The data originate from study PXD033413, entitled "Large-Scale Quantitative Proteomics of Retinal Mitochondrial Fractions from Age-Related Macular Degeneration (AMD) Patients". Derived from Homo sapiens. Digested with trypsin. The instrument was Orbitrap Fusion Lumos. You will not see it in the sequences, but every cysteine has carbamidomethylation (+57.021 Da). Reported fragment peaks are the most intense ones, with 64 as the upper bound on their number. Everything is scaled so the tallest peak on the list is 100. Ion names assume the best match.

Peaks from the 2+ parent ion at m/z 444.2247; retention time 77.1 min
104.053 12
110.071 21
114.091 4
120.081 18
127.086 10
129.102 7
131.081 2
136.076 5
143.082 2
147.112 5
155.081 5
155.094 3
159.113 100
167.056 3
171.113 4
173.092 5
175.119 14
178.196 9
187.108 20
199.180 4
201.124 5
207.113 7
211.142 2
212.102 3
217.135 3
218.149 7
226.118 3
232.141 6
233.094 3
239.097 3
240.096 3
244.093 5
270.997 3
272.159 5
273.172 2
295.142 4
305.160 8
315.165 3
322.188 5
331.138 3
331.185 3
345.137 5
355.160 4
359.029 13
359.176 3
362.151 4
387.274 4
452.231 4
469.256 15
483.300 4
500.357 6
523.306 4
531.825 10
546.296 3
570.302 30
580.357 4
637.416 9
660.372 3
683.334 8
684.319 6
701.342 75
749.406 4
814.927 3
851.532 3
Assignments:
175.119	y(1)
322.188	y(2)
469.256	y(3)
570.302	y(4)
701.342	y(5)
187.108	b(2)
305.160	y(2)-NH3
452.231	y(3)-NH3
683.334	y(5)-H2O
684.319	y(5)-NH3
159.113	a(2)
233.094	internal-MT
295.142	internal-FF
104.053	immonium M
120.081	immonium F
First choice: SVMTFFR
Match confidence: 0.99
Modified residues: none; Molecular formula: C41H62N10O10S; Precursor error: -2.5 ppm; Matched intensity: 57%; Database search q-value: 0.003; Protein: Long-chain-fatty-acid--CoA ligase 5 (ACSL5, Q9ULC5); Measured neutral mass: 886.435 Da; Termini: one end was not made by the enzyme